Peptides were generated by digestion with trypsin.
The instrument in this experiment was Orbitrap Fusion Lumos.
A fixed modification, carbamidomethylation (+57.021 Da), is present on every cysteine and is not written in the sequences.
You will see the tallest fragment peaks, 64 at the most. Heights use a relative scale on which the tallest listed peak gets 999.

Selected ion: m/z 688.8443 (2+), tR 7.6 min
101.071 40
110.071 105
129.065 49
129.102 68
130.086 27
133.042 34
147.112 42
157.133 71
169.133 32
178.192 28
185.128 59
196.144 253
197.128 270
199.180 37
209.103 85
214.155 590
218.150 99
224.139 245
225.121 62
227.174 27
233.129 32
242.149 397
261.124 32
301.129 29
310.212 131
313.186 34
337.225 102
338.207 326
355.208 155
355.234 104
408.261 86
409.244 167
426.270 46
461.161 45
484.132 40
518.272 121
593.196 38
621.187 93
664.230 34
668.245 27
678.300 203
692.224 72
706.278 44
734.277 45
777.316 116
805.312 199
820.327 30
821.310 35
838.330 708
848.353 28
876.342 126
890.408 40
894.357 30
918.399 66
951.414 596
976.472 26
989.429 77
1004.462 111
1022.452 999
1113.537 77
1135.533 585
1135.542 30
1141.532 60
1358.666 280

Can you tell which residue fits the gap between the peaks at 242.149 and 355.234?
The spacing comes out at 113.085. That corresponds to leucine or isoleucine (L/I), residue mass 113.084.

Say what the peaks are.
y1 147.112, y2 218.150, y3 355.208, y4 518.272, y5 678.300, y6 838.330, y7 951.414, y8 1022.452, y9 1135.542, b2 242.149, b3 355.234, b4 426.270, y1-18 129.102, y1-17 130.086, y6-17 821.310, b2-18 224.139, b2-17 225.121, b3-18 337.225, b3-17 338.207, b4-18 408.261, b4-17 409.244, b8-18 1004.462, b9-18 1141.532, a1 101.071, a2 214.155, internal IA-28 157.133, internal IA 185.128, internal LI-28 199.180, internal HA 209.103, internal LI 227.174, internal YH 301.129, internal CYH 461.161, internal CCY 484.132, internal CCYH 621.187, H immonium 110.071, C(cam) immonium 133.042

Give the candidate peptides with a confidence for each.
- QLIALCCYHAK (0.99)